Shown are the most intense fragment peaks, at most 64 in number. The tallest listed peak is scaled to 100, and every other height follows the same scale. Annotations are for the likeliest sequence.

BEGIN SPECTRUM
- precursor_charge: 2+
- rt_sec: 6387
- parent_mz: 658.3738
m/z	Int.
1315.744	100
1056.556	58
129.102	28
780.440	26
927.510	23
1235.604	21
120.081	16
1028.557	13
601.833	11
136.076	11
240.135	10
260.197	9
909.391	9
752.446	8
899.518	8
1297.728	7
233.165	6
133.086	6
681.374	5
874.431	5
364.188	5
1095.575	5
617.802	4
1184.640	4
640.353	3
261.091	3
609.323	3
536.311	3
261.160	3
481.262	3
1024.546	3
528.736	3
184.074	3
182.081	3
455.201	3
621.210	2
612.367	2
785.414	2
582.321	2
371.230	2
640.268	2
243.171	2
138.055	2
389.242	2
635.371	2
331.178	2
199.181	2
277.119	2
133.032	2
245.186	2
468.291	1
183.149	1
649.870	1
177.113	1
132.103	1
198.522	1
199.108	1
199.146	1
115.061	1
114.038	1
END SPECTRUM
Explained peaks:
132.103: y1 +L
260.197: y2 +K
389.242: y3 +E
536.311: y4 +F
635.371: y5 +V
681.374: b5
780.440: b6 +V
927.510: b7 +F
1056.556: b8 +E
1184.640: b9 +K
243.171: y2-17
371.230: y3-18
752.446: a6
899.518: a7
1028.557: a8
649.870: parent-17(2+)
1315.744: parent
120.081: imm(F)
136.076: imm(Y)
Plausible peptides:
1. TRFYLVFEKL - 0.99
Mods: none
Calculated mass: 1314.7336 Da
Cleavages seen: 5 of 9
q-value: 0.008
From protein: MAP kinase-interacting serine/threonine-protein kinase 1 (MKNK1, Q9BUB5)
Residues: 118-127
Species: Homo sapiens

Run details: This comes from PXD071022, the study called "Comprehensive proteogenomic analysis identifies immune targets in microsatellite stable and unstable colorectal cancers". The sample is from Homo sapiens. Recorded for this sample: material: primary tumor tissue (colon); clinical group: colorectal adenocarcinoma; extract: HLA class I peptides (W6/32 immunoprecipitation). Proteolytic digestion was not part of the sample preparation. The spectra were recorded on Orbitrap Ascend.